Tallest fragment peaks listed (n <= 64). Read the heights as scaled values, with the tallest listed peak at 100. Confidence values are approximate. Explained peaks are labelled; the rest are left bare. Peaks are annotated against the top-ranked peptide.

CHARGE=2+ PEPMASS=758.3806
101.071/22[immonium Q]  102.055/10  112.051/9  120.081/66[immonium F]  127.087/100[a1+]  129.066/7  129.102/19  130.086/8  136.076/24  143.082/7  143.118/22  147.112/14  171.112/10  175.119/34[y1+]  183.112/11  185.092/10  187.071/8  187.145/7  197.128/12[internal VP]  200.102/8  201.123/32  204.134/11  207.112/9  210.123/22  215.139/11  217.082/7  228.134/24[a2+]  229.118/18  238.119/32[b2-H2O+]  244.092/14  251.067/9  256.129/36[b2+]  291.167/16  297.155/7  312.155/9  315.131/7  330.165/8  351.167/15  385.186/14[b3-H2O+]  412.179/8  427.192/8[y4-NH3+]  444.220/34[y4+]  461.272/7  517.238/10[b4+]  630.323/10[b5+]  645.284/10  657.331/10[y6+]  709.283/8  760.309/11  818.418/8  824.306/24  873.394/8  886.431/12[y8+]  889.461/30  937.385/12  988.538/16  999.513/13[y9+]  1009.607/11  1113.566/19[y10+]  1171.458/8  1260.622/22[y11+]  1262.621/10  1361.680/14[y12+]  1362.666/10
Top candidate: (cam)-PTFNLQTNVPGDR
Posterior probability: 0.75
Competing matches: other (confidence 0.25)
Neutral mass: 1514.747 Da

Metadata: The sample derives from Chlorella vulgaris. Experimental condition: material: whole cells; treatment: spark discharge; extract: pellet; time: directly processed. Cleaved with trypsin. The instrument in this experiment was Q Exactive; ions were fragmented by HCD.